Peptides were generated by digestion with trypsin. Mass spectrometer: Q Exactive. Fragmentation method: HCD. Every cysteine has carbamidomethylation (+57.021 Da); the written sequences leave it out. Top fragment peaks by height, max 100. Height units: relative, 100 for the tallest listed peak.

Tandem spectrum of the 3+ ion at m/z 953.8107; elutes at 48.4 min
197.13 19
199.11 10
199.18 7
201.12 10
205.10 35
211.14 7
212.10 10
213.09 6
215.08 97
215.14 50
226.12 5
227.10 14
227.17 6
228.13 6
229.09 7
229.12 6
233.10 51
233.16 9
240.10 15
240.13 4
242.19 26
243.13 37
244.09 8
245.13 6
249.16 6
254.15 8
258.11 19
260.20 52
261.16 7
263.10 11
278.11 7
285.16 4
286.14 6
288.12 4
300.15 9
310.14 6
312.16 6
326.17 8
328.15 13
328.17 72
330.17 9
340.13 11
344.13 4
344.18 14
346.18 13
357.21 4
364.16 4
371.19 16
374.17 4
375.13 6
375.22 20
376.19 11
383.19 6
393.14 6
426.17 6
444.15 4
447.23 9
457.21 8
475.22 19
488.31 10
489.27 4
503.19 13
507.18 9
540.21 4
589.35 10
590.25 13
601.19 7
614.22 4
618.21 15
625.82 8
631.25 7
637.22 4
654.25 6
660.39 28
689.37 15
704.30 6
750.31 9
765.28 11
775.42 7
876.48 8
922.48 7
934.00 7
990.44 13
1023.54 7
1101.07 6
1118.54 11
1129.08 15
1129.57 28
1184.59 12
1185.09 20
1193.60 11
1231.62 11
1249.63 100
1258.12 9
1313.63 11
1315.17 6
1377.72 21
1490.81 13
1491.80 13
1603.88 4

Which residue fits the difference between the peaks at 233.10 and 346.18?
The gap amounts to 113.08; the matching residue is leucine or isoleucine (L/I) at residue mass 113.08.

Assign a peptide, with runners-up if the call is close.
MTLEQGGNYDFILKPETFDATLDLK 99%

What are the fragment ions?
internal-TL-18 = 197.13, internal-PE-28 = 199.11, internal-IL-28 = 199.18, internal-LD-28 = 201.12, a2 = 205.10, b2-18 = 215.08, internal-TL = 215.14, internal-PE = 227.10, internal-IL = 227.17, internal-GGN = 229.09, internal-LD = 229.12, b2 = 233.10, internal-FI-28 = 233.16, internal-EQ-18 = 240.10, y2-18 = 242.19, internal-LE = 243.13, internal-EQ = 258.11, y2 = 260.20, internal-FI = 261.16, internal-DF = 263.10, internal-NY = 278.11, internal-DAT = 288.12, internal-PET-18 = 310.14, internal-TLD-18 = 312.16, internal-TLE-18 = 326.17, internal-PET = 328.15, b3-18 = 328.17, internal-TLD = 330.17, internal-TLE = 344.18, b3 = 346.18, y3-18 = 357.21, internal-LEQ = 371.19, y3 = 375.22, internal-DFI = 376.19, internal-NYD = 393.14, internal-YDF = 426.17, a4 = 447.23, b4-18 = 457.21, b4 = 475.22, y4 = 488.31, internal-DFIL = 489.27, internal-NYDF = 540.21, y5 = 589.35, internal-PETFD = 590.25, y6 = 660.39, y12(2+) = 689.37, y7 = 775.42, y8 = 922.48, y9 = 1023.54, y20(2+) = 1129.08, y20(2+) 13C = 1129.57, y21-17(2+) = 1184.59, y21-17(2+) 13C = 1185.09, y11-18 = 1231.62, y11 = 1249.63, y12 = 1377.72, y13 = 1490.81, y13 13C = 1491.80, y14 = 1603.88

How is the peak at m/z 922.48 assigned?
Identity of m/z 922.48: y8 - the last 8 residues (FDATLDLK), charge 1+.

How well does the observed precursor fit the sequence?
Theory gives m/z 953.8089; the error is then +1.9 ppm.

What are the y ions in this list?
y2, y3, y4, y5, y6, y7, y8, y9, y11, y12, y13, y14 and y20.

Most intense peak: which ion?
m/z 1249.63 is y11: the last 11 residues (PETFDATLDLK), charge 1+.